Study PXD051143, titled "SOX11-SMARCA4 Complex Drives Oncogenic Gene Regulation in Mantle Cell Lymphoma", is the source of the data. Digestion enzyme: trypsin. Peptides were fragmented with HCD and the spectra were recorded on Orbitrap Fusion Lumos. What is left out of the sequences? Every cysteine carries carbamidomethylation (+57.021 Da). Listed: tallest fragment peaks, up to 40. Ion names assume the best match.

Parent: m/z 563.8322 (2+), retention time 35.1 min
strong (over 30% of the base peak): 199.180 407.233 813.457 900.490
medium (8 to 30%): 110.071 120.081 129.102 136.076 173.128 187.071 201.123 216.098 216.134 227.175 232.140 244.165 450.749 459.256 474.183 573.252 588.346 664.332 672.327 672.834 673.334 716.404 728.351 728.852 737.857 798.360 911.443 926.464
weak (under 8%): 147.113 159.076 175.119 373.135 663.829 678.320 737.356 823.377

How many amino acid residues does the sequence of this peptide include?
Residues: 10.

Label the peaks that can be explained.
ion	m/z
y1	175.119
y5	588.346
y6	716.404
y7	813.457
y7++	407.233
y8	900.490
y8++	450.749
b2	227.175
a2	199.180
int. IS-CO	173.128
int. IS	201.123

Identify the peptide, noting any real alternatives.
1. LISPQNLSVR, 99%